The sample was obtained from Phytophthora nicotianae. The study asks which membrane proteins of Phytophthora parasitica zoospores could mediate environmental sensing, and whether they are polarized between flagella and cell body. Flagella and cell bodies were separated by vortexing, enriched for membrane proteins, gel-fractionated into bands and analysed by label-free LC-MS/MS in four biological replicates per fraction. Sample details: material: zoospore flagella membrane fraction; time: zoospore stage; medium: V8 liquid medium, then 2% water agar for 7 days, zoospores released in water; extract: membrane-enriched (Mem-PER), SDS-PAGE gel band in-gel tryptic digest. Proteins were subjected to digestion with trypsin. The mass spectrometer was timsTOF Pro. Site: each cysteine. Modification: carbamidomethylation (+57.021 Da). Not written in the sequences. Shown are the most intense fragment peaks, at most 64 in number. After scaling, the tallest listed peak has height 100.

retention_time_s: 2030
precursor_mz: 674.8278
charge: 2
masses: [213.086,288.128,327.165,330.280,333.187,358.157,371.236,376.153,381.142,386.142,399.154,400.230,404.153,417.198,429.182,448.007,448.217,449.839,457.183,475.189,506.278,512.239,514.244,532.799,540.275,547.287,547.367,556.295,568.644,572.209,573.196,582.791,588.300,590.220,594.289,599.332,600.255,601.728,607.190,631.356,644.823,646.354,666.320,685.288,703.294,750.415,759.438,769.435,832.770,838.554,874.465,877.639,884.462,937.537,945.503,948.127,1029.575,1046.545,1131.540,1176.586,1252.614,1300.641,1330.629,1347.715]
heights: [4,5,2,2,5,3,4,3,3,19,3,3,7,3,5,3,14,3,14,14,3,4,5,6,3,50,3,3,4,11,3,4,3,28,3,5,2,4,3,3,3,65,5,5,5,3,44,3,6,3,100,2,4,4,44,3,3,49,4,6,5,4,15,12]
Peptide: (+42.01)-METADLVVDGTR
Est. probability: 0.99
Lower-ranked matches: -
Mods: acetylation on the N-terminus
Molecular formula: C55H93N15O22S
Theoretical neutral mass: 1347.6340 Da
Intensity explained: 73%
Backbone bonds with an ion: 9 of 11
Measured neutral mass: 1347.641 Da
Identified fragments:
y3: 333.187
y4: 448.217
y5: 547.287
y6: 646.354
y7: 759.438
y8: 874.465
y9: 945.503
y10: 1046.545
y11++: 588.300
b3: 404.153
b4: 475.189
b5: 590.220
b6: 703.294
b3-H2O: 386.142
b4-H2O: 457.183
b5-H2O: 572.209
b6-H2O: 685.288
a3: 376.153
parent-NH3++: 666.320